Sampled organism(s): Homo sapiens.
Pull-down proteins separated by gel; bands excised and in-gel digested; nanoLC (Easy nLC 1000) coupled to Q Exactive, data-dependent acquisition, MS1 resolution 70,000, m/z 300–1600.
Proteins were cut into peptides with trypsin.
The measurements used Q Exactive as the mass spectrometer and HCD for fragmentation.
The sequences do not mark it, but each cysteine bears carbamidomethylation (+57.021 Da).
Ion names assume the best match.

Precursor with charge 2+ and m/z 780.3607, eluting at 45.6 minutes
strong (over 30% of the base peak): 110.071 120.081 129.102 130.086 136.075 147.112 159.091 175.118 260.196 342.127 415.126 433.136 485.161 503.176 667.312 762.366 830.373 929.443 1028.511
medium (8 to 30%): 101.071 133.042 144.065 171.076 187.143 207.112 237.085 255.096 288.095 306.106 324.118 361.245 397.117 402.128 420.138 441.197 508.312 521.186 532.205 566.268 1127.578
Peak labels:
| m/z | ion |
|---|---|
| 175.118 | y1 +R |
| 566.268 | y5 |
| 667.312 | y6 +T |
| 830.373 | y7 +Y |
| 929.443 | y8 +V |
| 1028.511 | y9 +V |
| 1127.578 | y10 +V |
| 433.136 | b3 +[+42.0106]-ETC |
| 532.205 | b4 +V |
| 255.096 | b2-H2O |
| 415.126 | b3-H2O |
| 144.065 | a1 |
| 133.042 | imm. C(cam) |
| 136.075 | imm. Y |
Assignment: [+42.0106]-ETCVVVYTGYGNR, strong, 85%
Mods: acetylation on the N-terminus
Formula: C67H102N18O23S
Calculated mass: 1558.7086 Da
Precursor error: -1.1 ppm
Backbone bonds with an ion: 7 of 12
Species: Homo sapiens
Observed mass: 1558.707 Da